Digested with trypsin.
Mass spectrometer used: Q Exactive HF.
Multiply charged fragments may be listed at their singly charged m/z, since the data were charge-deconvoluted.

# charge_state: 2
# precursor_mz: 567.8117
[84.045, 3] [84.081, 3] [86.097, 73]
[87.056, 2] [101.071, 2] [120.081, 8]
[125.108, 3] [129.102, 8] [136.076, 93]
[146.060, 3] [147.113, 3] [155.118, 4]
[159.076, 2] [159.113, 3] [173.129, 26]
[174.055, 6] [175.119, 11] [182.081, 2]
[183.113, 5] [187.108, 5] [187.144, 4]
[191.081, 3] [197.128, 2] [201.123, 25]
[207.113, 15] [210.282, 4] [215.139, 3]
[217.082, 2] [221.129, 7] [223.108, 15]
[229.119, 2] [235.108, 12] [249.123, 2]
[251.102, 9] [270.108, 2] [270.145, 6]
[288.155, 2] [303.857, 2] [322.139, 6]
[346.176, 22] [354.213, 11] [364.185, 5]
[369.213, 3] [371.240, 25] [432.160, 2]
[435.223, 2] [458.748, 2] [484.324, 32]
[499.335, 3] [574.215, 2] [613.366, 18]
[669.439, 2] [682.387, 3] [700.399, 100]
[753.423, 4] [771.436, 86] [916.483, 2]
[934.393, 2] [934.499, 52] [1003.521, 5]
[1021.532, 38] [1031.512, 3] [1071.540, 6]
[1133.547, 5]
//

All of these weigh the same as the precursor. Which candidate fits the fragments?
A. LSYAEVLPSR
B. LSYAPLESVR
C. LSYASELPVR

C
b and y ions with a match: 8 for A, 8 for B and 11 for C.

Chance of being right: 0.99
Fragment matches:
y1 175.119
y3 371.240
y4 484.324
y5 613.366
y6 700.399
y7 771.436
y8 934.499
y9 1021.532
b2 201.123
b3 364.185
b4 435.223
y3-NH3 354.213
y6-H2O 682.387
y7-H2O 753.423
y8-H2O 916.483
y8-H2O++ 458.748
y9-H2O 1003.521
b2-H2O 183.113
b3-H2O 346.176
a2 173.129
int(AS) 159.076
int(PV) 197.128
int(YA-CO) 207.113
int(SE) 217.082
int(SY-CO) 223.108
int(YA) 235.108
int(SY) 251.102
int(SYA) 322.139
imm E-H2O 84.045
imm L/I 86.097
imm Y 136.076